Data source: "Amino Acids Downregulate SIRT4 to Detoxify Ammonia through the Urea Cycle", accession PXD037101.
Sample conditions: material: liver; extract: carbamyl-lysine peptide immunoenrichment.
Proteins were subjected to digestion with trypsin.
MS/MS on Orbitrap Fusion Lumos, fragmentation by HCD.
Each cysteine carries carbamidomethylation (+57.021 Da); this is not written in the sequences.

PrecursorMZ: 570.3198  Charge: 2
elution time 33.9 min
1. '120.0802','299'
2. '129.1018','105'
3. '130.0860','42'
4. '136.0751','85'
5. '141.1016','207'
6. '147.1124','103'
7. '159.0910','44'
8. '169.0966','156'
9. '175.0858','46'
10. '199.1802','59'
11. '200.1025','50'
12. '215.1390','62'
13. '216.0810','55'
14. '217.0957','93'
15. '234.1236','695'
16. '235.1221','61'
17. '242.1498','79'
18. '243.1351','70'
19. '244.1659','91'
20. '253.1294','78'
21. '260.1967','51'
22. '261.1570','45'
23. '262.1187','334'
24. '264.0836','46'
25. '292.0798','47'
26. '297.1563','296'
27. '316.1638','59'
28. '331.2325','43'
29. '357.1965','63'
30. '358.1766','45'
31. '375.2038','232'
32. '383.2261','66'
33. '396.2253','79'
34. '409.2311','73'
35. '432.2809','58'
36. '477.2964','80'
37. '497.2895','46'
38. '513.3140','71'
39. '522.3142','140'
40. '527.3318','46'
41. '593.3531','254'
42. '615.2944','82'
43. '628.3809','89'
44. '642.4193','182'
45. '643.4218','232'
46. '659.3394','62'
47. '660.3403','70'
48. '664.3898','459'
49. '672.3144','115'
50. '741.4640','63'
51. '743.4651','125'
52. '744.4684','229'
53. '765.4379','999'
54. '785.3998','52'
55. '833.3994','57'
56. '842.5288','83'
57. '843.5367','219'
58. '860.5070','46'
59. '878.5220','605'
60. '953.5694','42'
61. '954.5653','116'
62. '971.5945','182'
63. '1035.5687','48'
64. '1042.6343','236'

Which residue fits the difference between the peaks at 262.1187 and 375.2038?
Gap: 113.0851 | Match: leucine or isoleucine (L/I) | Residue mass: 113.0841

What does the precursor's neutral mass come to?
Taking the proton mass 1.00728 off the m/z and then multiplying by 2 gives 1138.625 Da.

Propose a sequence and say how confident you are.
NFLTAAIRPH [high]

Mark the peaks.
- 120.0802: immonium F
- 215.1390: int(LT)
- 234.1236: a2
- 253.1294: y2
- 262.1187: b2
- 357.1965: b3-H2O
- 358.1766: b3-NH3
- 375.2038: b3
- 383.2261: y7++
- 409.2311: y3
- 522.3142: y4
- 593.3531: y5
- 664.3898: y6
- 765.4379: y7
- 860.5070: y8-H2O
- 878.5220: y8